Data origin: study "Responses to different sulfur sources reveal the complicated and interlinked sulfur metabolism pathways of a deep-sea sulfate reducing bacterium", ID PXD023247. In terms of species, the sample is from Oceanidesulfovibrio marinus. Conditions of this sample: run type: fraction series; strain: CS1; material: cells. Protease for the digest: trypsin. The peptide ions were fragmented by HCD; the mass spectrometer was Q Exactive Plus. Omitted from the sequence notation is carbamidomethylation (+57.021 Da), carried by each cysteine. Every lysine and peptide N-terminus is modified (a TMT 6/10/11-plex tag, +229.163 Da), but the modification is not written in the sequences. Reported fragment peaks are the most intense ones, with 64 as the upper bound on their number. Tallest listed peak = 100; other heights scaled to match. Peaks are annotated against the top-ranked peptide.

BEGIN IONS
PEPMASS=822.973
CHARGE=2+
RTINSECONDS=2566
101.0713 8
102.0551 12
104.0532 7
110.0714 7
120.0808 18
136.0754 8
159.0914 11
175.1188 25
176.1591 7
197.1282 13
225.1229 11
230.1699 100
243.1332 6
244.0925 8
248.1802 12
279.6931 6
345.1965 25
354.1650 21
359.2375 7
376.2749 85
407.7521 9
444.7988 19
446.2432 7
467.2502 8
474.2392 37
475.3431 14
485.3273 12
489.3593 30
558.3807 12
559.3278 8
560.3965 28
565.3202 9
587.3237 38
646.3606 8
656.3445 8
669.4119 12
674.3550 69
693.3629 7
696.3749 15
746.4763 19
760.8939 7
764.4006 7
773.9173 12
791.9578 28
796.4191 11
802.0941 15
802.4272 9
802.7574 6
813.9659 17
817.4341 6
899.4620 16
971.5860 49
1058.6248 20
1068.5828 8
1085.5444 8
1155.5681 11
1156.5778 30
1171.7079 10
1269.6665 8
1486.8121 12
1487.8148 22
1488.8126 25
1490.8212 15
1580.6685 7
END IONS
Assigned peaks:
| m/z | ion |
|---|---|
| 101.0713 | immonium Q |
| 102.0551 | immonium E |
| 159.0914 | immonium W |
| 225.1229 | EL-H2O internal |
| 230.1699 | whole tag |
| 243.1332 | EL internal |
| 345.1965 | b1 |
| 376.2749 | y1 |
| 446.2432 | a2 |
| 474.2392 | b2 |
| 489.3593 | y2 |
| 559.3278 | a3 |
| 560.3965 | y3 |
| 587.3237 | b3 |
| 646.3606 | a4 |
| 656.3445 | b4-H2O |
| 674.3550 | b4 |
| 746.4763 | y4 |
| 813.9659 | p-H2O++ |
| 899.4620 | b6 |
| 971.5860 | y6 |
| 1058.6248 | y7 |
| 1085.5444 | b7 |
| 1156.5778 | b8 |
| 1171.7079 | y8 |
| 1269.6665 | b9 |
Hits:
1) DELSPQWALK (prob. 0.99)
Elemental formula: C70[13C]8H123N15[15N]2O21; Theoretical neutral mass: 1643.9289 Da; Matched intensity: 59%; Cleavages seen: 8 of 9; Precursor neutral mass: 1643.931 Da